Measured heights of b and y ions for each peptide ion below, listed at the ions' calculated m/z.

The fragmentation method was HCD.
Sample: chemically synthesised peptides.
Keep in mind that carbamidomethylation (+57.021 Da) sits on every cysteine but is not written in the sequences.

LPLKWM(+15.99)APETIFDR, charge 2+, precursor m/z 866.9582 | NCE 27
1558.7974 ... 8 b13
1522.7722 ... 5 y12
1409.6882 ... 5 y11
1296.7020 ... 5 b11
1281.5933 ... 100 y10
1095.5139 ... 54 y9
948.4785 ... 64 y8
877.4414 ... 75 y7
856.4750 ... 32 b7
810.4161 ... 91 y13²⁺
785.4379 ... 23 b6
761.8898 ... 28 y12²⁺
705.3477 ... 73 y11²⁺
651.3461 ... 4 y5
641.3002 ... 3 y10²⁺
638.4025 ... 38 b5
550.2984 ... 3 y4
452.3231 ... 64 b4
437.2143 ... 12 y3
324.2282 ... 27 b3
211.1441 ... 37 b2
175.1190 ... 39 y1

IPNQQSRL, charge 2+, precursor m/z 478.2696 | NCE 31
842.4479 ... 29 y7
745.3951 ... 42 y6
631.3522 ... 19 y5
503.2936 ... 10 y4
421.7276 ... 100 y7²⁺
412.7223 ... 3 b7²⁺
375.2350 ... 8 y3
288.2030 ... 2 y2
211.1441 ... 4 b2

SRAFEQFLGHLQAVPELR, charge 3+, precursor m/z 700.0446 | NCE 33
1286.6641 ... 3 b11
1232.7109 ... 1 y11
1173.5800 ... 10 b10
1119.6270 ... 17 y10
1062.6055 ... 6 y9
1036.5210 ... 84 b9
979.4996 ... 27 b8
927.9967 ... 4 y16²⁺
925.5466 ... 66 y8
905.9654 ... 4 b16²⁺
892.4781 ... 3 y15²⁺
866.4155 ... 30 b7
812.4625 ... 100 y7
792.9177 ... 13 b14²⁺
743.3835 ... 34 b13²⁺
719.3471 ... 24 b6
707.8649 ... 43 b12²⁺
690.3933 ... 3 y12²⁺
684.4039 ... 62 y6
643.8356 ... 27 b11²⁺
616.8591 ... 3 y11²⁺
613.3668 ... 22 y5
591.2885 ... 12 b5
587.2936 ... 71 b10²⁺
560.3171 ... 6 y10²⁺
531.8063 ... 15 y9²⁺
514.2984 ... 53 y4
462.2459 ... 6 b4
433.7114 ... 4 b7²⁺
360.1772 ... 3 b6²⁺
315.1775 ... 1 b3
288.2030 ... 61 y2
257.6528 ... 2 y4²⁺
244.1404 ... 5 b2
175.1190 ... 21 y1
158.0924 ... 2 b3²⁺

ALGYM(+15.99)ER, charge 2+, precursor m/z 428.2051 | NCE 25
784.3658 ... 3 y6
671.2817 ... 100 y5
614.2603 ... 6 y4
451.1969 ... 6 y3
392.6866 ... 12 y6²⁺
336.1445 ... 3 y5²⁺
307.6338 ... 1 y4²⁺
304.1616 ... 1 y2
242.1499 ... 2 b3
185.1284 ... 17 b2
175.1190 ... 1 y1

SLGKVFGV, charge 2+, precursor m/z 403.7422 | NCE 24
719.4450 ... 3 y7
689.3981 ... 6 b7
632.3766 ... 4 b6
606.3610 ... 100 y6
549.3395 ... 2 y5
485.3082 ... 2 b5
421.2445 ... 2 y4
360.2262 ... 6 y7²⁺
322.1761 ... 2 y3
201.1234 ... 22 b2
175.1077 ... 5 y2
118.0863 ... 4 y1

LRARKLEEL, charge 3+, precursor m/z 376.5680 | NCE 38
507.8064 ... 7 y8²⁺
498.8011 ... 25 b8²⁺
497.3307 ... 61 b4
434.2798 ... 78 b7²⁺
369.7585 ... 22 b6²⁺
341.2296 ... 4 b3
313.2165 ... 79 b5²⁺
270.1924 ... 16 b2
249.1690 ... 64 b4²⁺
132.1019 ... 100 y1

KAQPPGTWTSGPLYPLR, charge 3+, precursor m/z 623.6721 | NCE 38
1111.5531 ... 4 b11
1003.5571 ... 40 y9
902.5094 ... 100 y8
866.4519 ... 16 b8
815.4774 ... 68 y7
771.4092 ... 4 y14²⁺
758.4559 ... 90 y6
680.3726 ... 42 b7
661.4032 ... 55 y5
579.3250 ... 11 b6
548.3191 ... 100 y4
385.2558 ... 87 y3
379.7316 ... 25 y6²⁺
328.1979 ... 30 b3
288.2030 ... 4 y2
200.1394 ... 4 b2
175.1190 ... 57 y1

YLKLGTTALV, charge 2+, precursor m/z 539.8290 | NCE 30
961.5717 ... 21 b9
915.5873 ... 4 y9
848.4876 ... 100 b8
802.5033 ... 42 y8
777.4505 ... 15 b7
676.4028 ... 5 b6
674.4083 ... 1 y7
575.3552 ... 3 b5
518.3337 ... 6 b4
481.2895 ... 2 b9²⁺
424.7475 ... 18 b8²⁺
405.2496 ... 4 b3
389.2289 ... 8 b7²⁺
277.1547 ... 16 b2
231.1703 ... 48 y2
118.0863 ... 31 y1

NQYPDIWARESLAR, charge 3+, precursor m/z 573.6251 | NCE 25
802.9126 ... 1 y13²⁺
738.8834 ... 71 y12²⁺
657.3517 ... 100 y11²⁺
608.8253 ... 4 y10²⁺
551.3118 ... 9 y9²⁺
494.7698 ... 5 y8²⁺
406.1721 ... 10 b3
401.7301 ... 2 y7²⁺
243.1088 ... 25 b2

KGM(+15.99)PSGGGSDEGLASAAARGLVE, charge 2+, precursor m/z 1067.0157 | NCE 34
1616.7875 ... 5 y18
1559.7660 ... 6 y17
1502.7445 ... 8 y16
1445.7230 ... 10 y15
1358.6910 ... 19 y14
1243.6641 ... 79 y13
1114.6215 ... 100 y12
1076.4313 ... 4 b12
1057.6000 ... 23 y11
993.4891 ... 14 b22²⁺
944.5160 ... 96 y10
943.9549 ... 12 b21²⁺
900.9398 ... 92 y20²⁺
890.3672 ... 15 b10
873.4789 ... 76 y9
858.9021 ... 6 b19²⁺
786.4468 ... 41 y8
715.4097 ... 44 y7
674.2959 ... 3 b15²⁺
644.3726 ... 36 y6
574.2654 ... 5 b6
573.3355 ... 19 y5
517.2439 ... 13 b5
417.2344 ... 4 y4
333.1591 ... 79 b3
247.1288 ... 9 y2
186.1237 ... 14 b2
148.0604 ... 4 y1

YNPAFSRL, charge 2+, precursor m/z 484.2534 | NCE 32
804.4363 ... 3 y7
690.3933 ... 100 y6
593.3406 ... 36 y5
522.3035 ... 34 y4
375.2350 ... 8 y3
345.7003 ... 43 y6²⁺
278.1135 ... 18 b2